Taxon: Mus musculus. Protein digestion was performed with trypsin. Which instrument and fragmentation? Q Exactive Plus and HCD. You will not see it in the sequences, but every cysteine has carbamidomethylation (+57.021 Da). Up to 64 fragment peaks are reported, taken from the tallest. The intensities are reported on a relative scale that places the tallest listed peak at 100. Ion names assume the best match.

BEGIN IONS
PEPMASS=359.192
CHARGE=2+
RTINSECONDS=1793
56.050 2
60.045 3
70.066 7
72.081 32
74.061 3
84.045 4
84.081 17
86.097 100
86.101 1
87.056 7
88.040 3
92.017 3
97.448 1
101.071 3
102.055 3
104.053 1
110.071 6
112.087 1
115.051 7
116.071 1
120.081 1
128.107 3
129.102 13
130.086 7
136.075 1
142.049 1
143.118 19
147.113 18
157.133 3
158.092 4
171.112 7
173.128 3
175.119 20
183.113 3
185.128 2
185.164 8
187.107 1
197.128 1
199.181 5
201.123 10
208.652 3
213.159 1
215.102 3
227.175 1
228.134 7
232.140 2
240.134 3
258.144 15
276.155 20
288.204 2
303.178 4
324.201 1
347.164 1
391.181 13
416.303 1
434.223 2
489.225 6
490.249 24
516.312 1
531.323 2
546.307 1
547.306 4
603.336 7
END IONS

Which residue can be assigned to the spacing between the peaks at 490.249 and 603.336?
Gap of 113.087 observed, consistent with residue mass 113.084 for leucine or isoleucine (L/I).

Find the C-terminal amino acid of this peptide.
K = lysine.

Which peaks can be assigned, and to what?
- immonium V, 72.081
- immonium E-H2O, 84.045
- immonium K-NH3, 84.081
- immonium L/I, 86.097
- a2+, 87.056
- immonium D, 88.040
- immonium E, 102.055
- b2+, 115.051
- y1-H2O+, 129.102
- y1-NH3+, 130.086
- GL-CO internal, 143.118
- y1+, 147.113
- GL internal, 171.112
- LV-CO internal, 185.164
- VD-CO internal, 187.107
- LV internal, 213.159
- VD internal, 215.102
- b3+, 228.134
- y2-H2O+, 258.144
- y2+, 276.155
- y3+, 391.181
- y4+, 490.249
- y5+, 603.336

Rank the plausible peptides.
  GGLVDEK	0.98

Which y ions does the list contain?
y1, y2, y3, y4 and y5.

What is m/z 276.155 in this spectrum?
The peak at m/z 276.155 is assigned to y2+, which represents the last 2 residues (EK), charge 1+.